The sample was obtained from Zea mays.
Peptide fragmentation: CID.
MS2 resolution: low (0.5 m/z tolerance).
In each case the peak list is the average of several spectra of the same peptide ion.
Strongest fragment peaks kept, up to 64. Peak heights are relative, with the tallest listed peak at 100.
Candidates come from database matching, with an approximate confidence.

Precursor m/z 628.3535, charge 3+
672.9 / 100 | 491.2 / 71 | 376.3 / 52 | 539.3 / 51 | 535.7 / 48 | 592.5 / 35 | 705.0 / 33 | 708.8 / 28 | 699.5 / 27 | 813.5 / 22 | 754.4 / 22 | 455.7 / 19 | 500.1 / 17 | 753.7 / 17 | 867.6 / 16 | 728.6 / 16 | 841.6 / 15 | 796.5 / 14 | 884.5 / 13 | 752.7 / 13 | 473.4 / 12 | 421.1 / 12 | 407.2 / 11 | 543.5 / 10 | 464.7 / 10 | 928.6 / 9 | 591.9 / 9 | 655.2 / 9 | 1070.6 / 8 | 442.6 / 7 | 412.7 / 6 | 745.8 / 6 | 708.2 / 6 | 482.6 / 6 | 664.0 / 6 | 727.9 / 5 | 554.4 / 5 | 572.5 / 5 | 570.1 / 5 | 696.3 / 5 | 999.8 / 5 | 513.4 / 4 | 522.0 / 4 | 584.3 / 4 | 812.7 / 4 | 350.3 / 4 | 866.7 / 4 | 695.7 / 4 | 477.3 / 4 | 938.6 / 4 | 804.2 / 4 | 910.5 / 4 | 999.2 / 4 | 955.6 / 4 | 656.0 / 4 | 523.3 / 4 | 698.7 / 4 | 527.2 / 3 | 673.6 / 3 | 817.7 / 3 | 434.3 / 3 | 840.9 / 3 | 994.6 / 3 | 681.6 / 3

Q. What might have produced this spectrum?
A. [TMT6plex]-SLIANLSAANC[Carbamidomethyl]YK[TMT6plex] (99%)

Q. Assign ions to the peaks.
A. 376.3 y(1); 407.2 y(4)^2; 421.1 b(6)^2; 464.7 b(7)^2; 522.0 y(7)^2; 535.7 b(9)^2; 539.3 y(2); 543.5 b(3); 672.9 b(11)^2; 699.5 y(3); 728.6 b(5); 754.4 b(12)^2; 796.5 y(4)-17; 813.5 y(4); 841.6 b(6); 867.6 y(5)-17; 884.5 y(5); 928.6 b(7); 955.6 y(6); 999.8 b(8); 1070.6 b(9)

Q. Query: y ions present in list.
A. y1, y2, y3, y4, y5, y6 and y7.

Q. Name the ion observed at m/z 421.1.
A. m/z 421.1 is labelled b(6)^2, which refers to the first 6 residues (SLIANL), charge 2+.